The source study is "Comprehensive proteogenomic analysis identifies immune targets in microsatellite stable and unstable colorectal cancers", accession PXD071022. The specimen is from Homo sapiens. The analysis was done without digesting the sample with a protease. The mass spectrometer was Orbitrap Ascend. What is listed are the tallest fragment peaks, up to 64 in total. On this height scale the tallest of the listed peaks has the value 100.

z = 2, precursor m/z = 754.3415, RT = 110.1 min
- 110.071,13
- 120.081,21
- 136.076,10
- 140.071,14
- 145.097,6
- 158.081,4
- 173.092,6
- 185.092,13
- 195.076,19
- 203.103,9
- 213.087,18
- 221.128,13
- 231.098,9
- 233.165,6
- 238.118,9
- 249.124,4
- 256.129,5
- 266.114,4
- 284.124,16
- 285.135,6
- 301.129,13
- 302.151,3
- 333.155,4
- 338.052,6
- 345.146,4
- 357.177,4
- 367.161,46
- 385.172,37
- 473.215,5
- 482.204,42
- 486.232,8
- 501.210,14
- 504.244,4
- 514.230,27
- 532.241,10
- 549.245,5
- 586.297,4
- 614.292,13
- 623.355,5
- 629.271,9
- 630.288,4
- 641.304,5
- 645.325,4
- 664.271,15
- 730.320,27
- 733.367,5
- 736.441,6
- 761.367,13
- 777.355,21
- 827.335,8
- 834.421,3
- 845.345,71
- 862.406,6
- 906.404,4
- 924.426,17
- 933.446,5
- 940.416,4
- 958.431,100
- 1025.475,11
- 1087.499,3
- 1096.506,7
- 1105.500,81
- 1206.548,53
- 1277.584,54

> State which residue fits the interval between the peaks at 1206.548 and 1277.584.
Gap 71.036: alanine (A), residue mass 71.037.

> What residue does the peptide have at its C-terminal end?
Tyrosine, symbol Y.

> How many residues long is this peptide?
12 residues.

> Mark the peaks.
  345.146 y2 +YY
  482.204 y3 +H
  629.271 y4 +F
  730.320 y5 +T
  845.345 y6 +D
  958.431 y7 +L
  1105.500 y8 +F
  1206.548 y9 +T
  1277.584 y10 +A
  231.098 b2 +ET
  827.335 y6-H2O
  940.416 y7-H2O
  630.288 y10-H2O^2
  213.087 b2-H2O
  284.124 b3-H2O
  385.172 b4-H2O
  532.241 b5-H2O
  645.325 b6-H2O
  203.103 a2
  145.097 internal-TA-CO
  173.092 internal-TA
  221.128 internal-TF-CO
  249.124 internal-TF
  285.135 internal-FH
  301.129 internal-HY
  501.210 internal-DTFH
  549.245 internal-TFHY
  110.071 immonium H
  120.081 immonium F
  136.076 immonium Y

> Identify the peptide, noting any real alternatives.
ETATFLDTFHYY, 99%